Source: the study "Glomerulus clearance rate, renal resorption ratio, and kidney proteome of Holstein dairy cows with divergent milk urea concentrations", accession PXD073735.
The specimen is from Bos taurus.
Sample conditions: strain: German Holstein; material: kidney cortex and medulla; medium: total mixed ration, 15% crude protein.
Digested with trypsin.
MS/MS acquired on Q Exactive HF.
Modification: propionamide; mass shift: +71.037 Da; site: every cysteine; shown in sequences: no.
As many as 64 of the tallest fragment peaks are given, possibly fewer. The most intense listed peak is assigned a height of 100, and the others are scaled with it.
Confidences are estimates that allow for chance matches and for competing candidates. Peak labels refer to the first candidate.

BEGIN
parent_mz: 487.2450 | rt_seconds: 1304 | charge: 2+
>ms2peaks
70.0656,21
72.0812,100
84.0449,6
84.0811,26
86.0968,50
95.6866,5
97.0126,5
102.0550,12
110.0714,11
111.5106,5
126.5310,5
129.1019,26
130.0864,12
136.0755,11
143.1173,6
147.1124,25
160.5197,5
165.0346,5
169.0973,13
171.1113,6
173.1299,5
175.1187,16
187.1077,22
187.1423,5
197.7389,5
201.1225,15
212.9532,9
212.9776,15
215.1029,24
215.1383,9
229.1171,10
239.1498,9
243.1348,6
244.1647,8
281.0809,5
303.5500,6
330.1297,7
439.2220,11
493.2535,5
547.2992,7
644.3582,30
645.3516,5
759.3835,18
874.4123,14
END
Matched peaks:
mz,ion
147.1124,y1 +K
547.2992,y5
644.3582,y6 +P
759.3835,y7 +D
874.4123,y8 +D
215.1029,b2 +VD
330.1297,b3 +D
129.1019,y1-18
130.0864,y1-17
201.1225,y4-17^2
187.1077,a2
143.1173,internal AV-28
171.1113,internal AV
70.0656,P immonium
72.0812,V immonium
84.0449,E-18 immonium
84.0811,K-17 immonium
102.0550,E immonium
Call: VDDPETAVK, 0.99
Modifications: none
Theoretical neutral mass: 972.4764 Da
Matched intensity: 61%
Bonds covered: 5 of 8
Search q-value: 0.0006
Organism: Bos taurus
Measured neutral mass: 972.475 Da